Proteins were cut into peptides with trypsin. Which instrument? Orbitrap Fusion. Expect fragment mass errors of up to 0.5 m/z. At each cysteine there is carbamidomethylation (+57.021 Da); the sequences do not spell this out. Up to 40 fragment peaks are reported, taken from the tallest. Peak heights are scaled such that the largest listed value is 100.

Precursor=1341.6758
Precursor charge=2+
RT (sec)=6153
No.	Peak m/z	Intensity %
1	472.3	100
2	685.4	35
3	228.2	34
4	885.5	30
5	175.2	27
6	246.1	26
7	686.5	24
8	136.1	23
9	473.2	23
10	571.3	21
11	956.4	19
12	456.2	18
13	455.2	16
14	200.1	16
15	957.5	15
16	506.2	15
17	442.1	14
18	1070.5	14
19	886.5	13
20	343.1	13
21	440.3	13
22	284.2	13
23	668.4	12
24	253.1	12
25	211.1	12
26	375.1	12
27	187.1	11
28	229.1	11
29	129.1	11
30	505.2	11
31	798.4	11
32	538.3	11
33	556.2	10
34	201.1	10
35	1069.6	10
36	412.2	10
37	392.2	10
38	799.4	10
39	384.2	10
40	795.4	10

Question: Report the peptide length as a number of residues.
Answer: 24 residues.

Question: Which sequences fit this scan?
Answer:
* INIDYYGSM(ox)TPITQLASINVPEAR (high)

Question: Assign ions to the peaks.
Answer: 472.3 = y4, 685.4 = y6, 228.2 = b2, 885.5 = y8, 175.2 = y1, 246.1 = y2, 136.1 = imm(Y), 473.2 = y4 iso1, 571.3 = y5, 956.4 = y9, 456.2 = b4, 200.1 = a2, 957.5 = y9 iso1, 886.5 = y8 iso1, 668.4 = y6-NH3, 211.1 = b2-NH3, 375.1 = y3, 798.4 = y7, 1069.6 = y10

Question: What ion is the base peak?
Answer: The ion at m/z 472.3 is y4, corresponding to the last 4 residues (PEAR), charge 1+.

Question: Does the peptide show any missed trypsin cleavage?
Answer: None were missed.

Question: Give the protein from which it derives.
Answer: Ribosome-recycling factor (frr, A0QVE0), residues 40 to 63.